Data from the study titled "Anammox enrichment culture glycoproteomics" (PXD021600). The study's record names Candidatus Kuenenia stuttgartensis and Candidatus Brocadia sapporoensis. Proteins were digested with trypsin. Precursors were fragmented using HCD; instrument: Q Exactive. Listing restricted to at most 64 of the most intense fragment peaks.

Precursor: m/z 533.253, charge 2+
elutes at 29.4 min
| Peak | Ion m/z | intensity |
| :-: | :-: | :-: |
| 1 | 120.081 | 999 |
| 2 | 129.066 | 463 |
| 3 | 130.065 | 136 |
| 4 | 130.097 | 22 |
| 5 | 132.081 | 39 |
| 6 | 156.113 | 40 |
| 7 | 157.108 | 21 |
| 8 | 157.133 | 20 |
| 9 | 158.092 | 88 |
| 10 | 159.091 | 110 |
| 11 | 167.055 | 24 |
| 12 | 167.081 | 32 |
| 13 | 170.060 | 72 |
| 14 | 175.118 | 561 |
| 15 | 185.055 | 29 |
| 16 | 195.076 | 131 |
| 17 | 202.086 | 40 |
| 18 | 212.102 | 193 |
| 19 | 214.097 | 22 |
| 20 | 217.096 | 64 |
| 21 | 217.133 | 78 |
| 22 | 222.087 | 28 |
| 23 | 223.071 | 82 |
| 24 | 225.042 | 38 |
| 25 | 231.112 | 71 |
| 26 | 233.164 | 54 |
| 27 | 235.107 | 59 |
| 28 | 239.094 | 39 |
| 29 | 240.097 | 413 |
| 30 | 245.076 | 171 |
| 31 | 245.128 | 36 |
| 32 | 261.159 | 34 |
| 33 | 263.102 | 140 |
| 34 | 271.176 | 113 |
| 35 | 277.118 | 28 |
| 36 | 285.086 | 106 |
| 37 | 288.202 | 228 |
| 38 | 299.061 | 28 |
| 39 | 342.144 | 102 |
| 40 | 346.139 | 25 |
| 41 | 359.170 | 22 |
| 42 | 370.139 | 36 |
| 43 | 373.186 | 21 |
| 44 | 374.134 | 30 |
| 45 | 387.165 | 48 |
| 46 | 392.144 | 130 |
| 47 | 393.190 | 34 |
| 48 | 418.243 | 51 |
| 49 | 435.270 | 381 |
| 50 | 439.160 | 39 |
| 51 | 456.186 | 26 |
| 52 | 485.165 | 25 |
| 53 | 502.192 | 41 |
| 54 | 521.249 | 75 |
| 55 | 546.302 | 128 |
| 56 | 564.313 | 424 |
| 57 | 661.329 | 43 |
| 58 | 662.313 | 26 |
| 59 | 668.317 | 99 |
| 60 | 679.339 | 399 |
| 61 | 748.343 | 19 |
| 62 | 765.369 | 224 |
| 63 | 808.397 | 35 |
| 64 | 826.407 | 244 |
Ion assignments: 175.118 y1 +R; 288.202 y2 +L; 435.270 y3 +F; 564.313 y4 +E; 679.339 y5 +D; 826.407 y6 +F; 240.097 b2 +(pyro)-QQ; 387.165 b3 +F; 502.192 b4 +D; 157.108 y1-H2O; 158.092 y1-NH3; 271.176 y2-NH3; 418.243 y3-NH3; 546.302 y4-H2O; 661.329 y5-H2O; 662.313 y5-NH3; 808.397 y6-H2O; 222.087 b2-H2O; 223.071 b2-NH3; 370.139 b3-NH3; 485.165 b4-NH3; 212.102 a2; 359.170 a3; 233.164 internal FL-CO; 235.107 internal FD-CO; 245.076 internal DE; 261.159 internal FL; 263.102 internal FD; 277.118 internal EF; 374.134 internal FDE-H2O; 392.144 internal FDE; 120.081 F immonium
What it could be:
- (pyro)-QQFDEFLR, probability 99%
Modifications: cyclisation to pyroglutamate on the N-terminus | Formula: C49H68N12O15 | Theoretical neutral mass: 1064.4927 Da | Explained intensity: 70% | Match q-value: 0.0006 | Organism: Kuenenia stuttgartiensis | Observed mass: 1064.491 Da | Order not fixed by the main ion series: Q1-Q2